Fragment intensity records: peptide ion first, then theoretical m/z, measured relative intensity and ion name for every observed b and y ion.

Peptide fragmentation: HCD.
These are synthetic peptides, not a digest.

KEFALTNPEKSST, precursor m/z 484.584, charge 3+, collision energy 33
120.066 ... 18% [y1]
207.098 ... 3% [y2]
258.145 ... 14% [b2]
324.664 ... 100% [y6^2]
345.695 ... 2% [b6^2]
381.685 ... 2% [y7^2]
405.213 ... 8% [b3]
422.225 ... 23% [y4]
432.209 ... 1% [y8^2]
476.250 ... 56% [b4]
551.267 ... 15% [y5]
589.334 ... 38% [b5]
648.320 ... 70% [y6]
690.382 ... 10% [b6]
762.363 ... 4% [y7]
804.425 ... 5% [b7]

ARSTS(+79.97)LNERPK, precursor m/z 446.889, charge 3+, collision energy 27
147.113 ... 9% [y1]
200.637 ... 14% [y3^2]
228.146 ... 4% [b2]
244.166 ... 20% [y2]
265.158 ... 7% [y4^2]
315.178 ... 2% [b3]
322.180 ... 30% [y5^2]
378.722 ... 12% [y6^2]
400.267 ... 23% [y3]
416.225 ... 5% [b4]
529.309 ... 84% [y4]
643.352 ... 100% [y5]

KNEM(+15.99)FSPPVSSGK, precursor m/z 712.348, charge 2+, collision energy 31
147.113 ... 12% [y1]
204.134 ... 23% [y2]
243.145 ... 9% [b2]
291.166 ... 27% [y3]
372.188 ... 9% [b3]
377.165 ... 2% [b6^2]
378.198 ... 50% [y4]
425.692 ... 5% [b7^2]
474.218 ... 4% [b8^2]
477.267 ... 4% [y5]
519.223 ... 4% [b4]
574.320 ... 15% [y6]
591.279 ... 2% [y11^2]
648.300 ... 6% [y12^2]
666.292 ... 8% [b5]
671.372 ... 100% [y7]
753.324 ... 24% [b6]
758.404 ... 36% [y8]
850.376 ... 2% [b7]
905.473 ... 25% [y9]
947.429 ... 1% [b8]
1046.498 ... 17% [b9]
1052.508 ... 14% [y10]
1133.530 ... 9% [b10]
1181.551 ... 14% [y11]
1220.562 ... 5% [b11]
1277.583 ... 4% [b12]
1295.594 ... 20% [y12]